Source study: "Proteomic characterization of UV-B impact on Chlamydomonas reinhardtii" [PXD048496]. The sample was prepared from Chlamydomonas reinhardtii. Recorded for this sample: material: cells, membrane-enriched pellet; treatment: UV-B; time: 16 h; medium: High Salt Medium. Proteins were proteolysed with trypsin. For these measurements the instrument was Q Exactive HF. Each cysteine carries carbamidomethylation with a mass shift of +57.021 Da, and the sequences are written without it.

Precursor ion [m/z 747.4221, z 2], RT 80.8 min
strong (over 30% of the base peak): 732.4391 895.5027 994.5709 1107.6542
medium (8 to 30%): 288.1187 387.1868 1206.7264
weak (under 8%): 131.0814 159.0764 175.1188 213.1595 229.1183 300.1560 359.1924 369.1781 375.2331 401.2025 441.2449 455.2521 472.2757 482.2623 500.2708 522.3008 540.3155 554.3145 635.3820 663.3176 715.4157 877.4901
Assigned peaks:
y1 175.12
y3 375.23
y4 522.30
y5 635.38
y6 732.44
y7 895.50
y8 994.57
y9 1107.65
y10 1206.73
b2 159.08
b3 288.12
b4 387.19
b5 500.27
y6-NH3 715.42
y7-H2O 877.49
b4-H2O 369.18
b5-H2O 482.26
a2 131.08
a4 359.19
a5 472.28
int VL 213.16
int EV 229.12
int AEV 300.16
Top hit: SAEVLVYPIFTVR, probability 0.99
Modified residues: none
Chemical formula: C71H112N16O19
Error: +0.5 ppm
Explained intensity: 98%
Protein match: Cytochrome b559 subunit beta (psbF, Q08363)
Residues the ladder does not order: S1-A2, T11-V12